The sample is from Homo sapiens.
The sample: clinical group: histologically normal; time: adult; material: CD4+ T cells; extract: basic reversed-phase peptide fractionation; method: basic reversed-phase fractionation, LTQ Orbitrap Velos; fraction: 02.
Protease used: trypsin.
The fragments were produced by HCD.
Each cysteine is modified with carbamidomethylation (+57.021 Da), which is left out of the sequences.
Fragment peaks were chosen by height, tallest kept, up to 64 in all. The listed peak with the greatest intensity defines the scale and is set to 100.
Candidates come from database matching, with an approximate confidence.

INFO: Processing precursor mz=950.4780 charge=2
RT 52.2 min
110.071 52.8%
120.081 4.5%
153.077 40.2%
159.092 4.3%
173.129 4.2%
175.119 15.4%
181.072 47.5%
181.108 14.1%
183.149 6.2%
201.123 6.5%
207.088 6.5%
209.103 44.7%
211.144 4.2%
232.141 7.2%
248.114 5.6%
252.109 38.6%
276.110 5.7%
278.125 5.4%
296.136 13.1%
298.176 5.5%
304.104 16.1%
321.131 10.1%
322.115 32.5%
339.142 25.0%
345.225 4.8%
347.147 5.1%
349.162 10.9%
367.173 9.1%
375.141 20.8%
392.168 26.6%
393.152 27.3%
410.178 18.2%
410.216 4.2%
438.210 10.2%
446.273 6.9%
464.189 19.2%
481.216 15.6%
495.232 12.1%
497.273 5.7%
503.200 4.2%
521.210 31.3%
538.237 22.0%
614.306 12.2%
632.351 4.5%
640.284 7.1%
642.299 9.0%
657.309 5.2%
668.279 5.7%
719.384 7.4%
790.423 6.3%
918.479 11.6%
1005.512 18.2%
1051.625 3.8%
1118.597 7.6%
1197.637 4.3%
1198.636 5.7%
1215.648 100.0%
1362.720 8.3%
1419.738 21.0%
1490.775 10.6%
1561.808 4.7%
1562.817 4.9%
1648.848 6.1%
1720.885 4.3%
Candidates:
1. [Carbamyl]-HASAAGFPLSGAASWTLGR, 99%
Modified residues: carbamylation on the N-terminus
Molecular formula: C84H126N26O25
Matched intensity: 63%
Source protein: Rho GTPase-activating protein 45 (ARHGAP45, Q92619)
Organism: Homo sapiens
Measured neutral mass: 1898.941 Da
Order taken from the database: G11-A12
Matched peaks: [(110.07, "immonium H"), (120.08, "immonium F"), (153.08, "a_1"), (159.09, "immonium W"), (173.13, "int(LS-CO)"), (175.12, "y_1"), (181.07, "b_1"), (183.15, "int(PL-CO)"), (201.12, "int(LS)"), (211.14, "int(PL)"), (232.14, "y_2"), (252.11, "b_2"), (298.18, "int(PLS)"), (321.13, "b_3-H2O"), (339.14, "b_3"), (345.23, "y_3"), (392.17, "b_4-H2O"), (410.18, "b_4"), (446.27, "y_4"), (481.22, "b_5"), (497.27, "int(PLSGAA)"), (538.24, "b_6"), (632.35, "y_5"), (719.38, "y_6"), (790.42, "y_7"), (918.48, "y_9"), (1005.51, "y_10"), (1118.60, "y_11"), (1197.64, "y_12-H2O"), (1198.64, "y_12-H2O M+1"), (1215.65, "y_12"), (1362.72, "y_13"), (1419.74, "y_14"), (1490.78, "y_15"), (1561.81, "y_16"), (1562.82, "y_16 M+1"), (1648.85, "y_17")]